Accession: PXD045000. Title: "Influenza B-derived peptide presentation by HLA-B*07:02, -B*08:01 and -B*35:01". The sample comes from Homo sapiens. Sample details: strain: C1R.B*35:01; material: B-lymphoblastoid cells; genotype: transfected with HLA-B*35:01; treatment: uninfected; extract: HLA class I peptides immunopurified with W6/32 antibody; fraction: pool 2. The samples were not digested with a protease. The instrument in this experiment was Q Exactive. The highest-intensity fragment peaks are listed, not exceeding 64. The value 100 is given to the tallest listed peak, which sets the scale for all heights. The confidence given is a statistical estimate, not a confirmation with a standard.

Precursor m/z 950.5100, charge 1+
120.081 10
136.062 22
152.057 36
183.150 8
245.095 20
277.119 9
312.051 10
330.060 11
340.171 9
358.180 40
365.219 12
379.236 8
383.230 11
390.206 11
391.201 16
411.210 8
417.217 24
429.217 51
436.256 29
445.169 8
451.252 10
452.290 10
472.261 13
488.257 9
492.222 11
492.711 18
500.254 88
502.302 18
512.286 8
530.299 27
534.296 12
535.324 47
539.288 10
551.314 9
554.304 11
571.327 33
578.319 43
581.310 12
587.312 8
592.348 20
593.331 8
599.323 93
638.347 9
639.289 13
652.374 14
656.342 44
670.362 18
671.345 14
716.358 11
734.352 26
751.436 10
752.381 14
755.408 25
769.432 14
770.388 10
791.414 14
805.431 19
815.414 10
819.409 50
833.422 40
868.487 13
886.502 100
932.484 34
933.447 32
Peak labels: 886.502 [precursor-CH4SO], 599.323 [b6], 500.254 [b5], 429.217 [b4], 819.409 [b8], 535.324 [b6-CH4SO], 656.342 [b7], 358.180 [b3], 932.484 [precursor-H2O], 571.327 [a6], 436.256 [b5-CH4SO], 755.408 [b8-CH4SO], 245.095 [b2], 592.348 [b7-CH4SO], 391.201 [int AVGY], 791.414 [a8], 472.261 [a5], 365.219 [b4-CH4SO], 581.310 [b6-H2O], 452.290 [int PLAAV], 451.252 [y4], 593.331 [y6], 411.210 [b4-H2O]
Suggested sequence: M[Oxidation]PLAAVGYL
P(correct): 0.99
Runners-up: none in contention
Mass error: +8.9 ppm; Cleavages seen: 7 of 8; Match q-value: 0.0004; Protein match: Angio-associated migratory cell protein (AAMP, Q13685); Species: Homo sapiens; Measured neutral mass: 949.503 Da; Stretches of unproven order: M1-P2